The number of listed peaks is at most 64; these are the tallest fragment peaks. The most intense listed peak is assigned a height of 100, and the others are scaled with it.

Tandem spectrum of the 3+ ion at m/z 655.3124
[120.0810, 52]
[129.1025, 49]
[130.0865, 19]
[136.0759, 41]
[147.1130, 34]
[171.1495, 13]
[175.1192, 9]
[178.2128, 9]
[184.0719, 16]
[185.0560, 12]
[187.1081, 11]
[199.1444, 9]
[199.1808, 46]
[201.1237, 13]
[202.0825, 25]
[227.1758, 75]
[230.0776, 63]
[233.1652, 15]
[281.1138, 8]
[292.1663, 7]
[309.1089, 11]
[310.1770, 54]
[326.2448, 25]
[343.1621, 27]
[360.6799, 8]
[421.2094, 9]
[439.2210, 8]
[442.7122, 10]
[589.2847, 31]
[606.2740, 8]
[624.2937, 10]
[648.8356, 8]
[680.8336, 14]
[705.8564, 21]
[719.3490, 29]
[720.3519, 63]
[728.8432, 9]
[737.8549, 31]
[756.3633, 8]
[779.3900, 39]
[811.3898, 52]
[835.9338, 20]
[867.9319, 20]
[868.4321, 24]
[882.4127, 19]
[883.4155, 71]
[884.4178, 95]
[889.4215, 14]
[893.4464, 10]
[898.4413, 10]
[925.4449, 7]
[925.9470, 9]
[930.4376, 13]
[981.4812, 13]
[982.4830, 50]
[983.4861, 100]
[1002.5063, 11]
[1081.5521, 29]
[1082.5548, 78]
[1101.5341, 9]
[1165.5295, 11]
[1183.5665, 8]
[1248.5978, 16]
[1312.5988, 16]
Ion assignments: [(147.1130, "y1 +K"), (310.1770, "y2 +Y"), (439.2210, "y3 +E"), (624.2937, "y9++"), (680.8336, "y10++ +L"), (737.8549, "y11++ +N"), (811.3898, "y12++ +F"), (867.9319, "y13++ +L"), (925.4449, "y14++ +D"), (230.0776, "b2 +ND"), (343.1621, "b3 +L"), (129.1025, "y1-H2O"), (130.0865, "y1-NH3"), (292.1663, "y2-H2O"), (421.2094, "y3-H2O"), (1183.5665, "y9-CH4SO"), (648.8356, "y10-CH4SO++"), (705.8564, "y11-CH4SO++"), (728.8432, "y11-H2O++"), (779.3900, "y12-CH4SO++"), (835.9338, "y13-CH4SO++"), (893.4464, "y14-CH4SO++"), (202.0825, "a2"), (120.0810, "imm(F)"), (136.0759, "imm(Y)"), (868.4321, "y13++ isotope"), (925.9470, "y14++ isotope")]
Top hit: NDLFNLNRDYM(ox)LEYK
ID confidence: confident
Elemental formula: C87H130N22O28S; Calculated mass: 1962.9146 Da; Precursor mass error: +0.4 ppm; Observed mass: 1962.915 Da

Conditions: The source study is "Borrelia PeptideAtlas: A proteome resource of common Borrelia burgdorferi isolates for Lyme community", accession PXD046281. The sample was taken from Borreliella burgdorferi. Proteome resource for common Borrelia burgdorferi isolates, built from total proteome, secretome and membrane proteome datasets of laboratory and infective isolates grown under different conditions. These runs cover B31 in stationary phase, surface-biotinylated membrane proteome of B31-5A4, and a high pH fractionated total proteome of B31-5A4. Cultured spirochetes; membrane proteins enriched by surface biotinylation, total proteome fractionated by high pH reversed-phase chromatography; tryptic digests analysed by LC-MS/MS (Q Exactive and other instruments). Conditions of this sample: run type: fraction series; strain: B31-5A4; extract: total proteome, high pH reversed-phase fractionation; fraction: fraction 4.